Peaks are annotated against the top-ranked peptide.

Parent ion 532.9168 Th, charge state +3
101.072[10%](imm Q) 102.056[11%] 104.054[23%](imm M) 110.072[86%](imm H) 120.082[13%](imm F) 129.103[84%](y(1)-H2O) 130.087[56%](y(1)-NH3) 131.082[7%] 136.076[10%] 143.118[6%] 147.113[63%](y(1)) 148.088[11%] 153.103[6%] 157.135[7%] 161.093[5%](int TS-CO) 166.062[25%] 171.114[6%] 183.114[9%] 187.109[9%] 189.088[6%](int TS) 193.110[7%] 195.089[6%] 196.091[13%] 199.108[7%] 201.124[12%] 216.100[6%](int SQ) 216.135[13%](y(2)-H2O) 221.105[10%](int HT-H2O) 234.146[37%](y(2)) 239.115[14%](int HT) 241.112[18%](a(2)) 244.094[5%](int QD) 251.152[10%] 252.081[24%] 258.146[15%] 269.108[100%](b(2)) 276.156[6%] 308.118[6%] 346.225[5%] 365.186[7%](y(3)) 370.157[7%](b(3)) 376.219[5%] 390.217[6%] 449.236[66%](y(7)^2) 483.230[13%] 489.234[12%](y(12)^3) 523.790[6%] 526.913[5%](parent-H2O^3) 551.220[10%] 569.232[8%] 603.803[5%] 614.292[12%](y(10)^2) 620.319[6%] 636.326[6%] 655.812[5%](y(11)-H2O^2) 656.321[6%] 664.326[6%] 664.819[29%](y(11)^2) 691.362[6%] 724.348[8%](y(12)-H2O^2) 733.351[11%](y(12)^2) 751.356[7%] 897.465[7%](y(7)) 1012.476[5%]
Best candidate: MHTSQDFRQTMSK (99%)
Mass error: +6.3 ppm | Cleavages seen: 7 of 12 | Protein match: Protein CEBPZOS (CEBPZOS, A8MTT3) | Residues: 34-46 | Taxon: Homo sapiens | Measured neutral mass: 1595.729 Da | Residues the ladder does not order: S4-D6, F7-T10

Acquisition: Origin (species): Homo sapiens. Sample details: method: Q Exactive, LC-MS/MS. Cleavage enzyme: trypsin. Fragmented using HCD.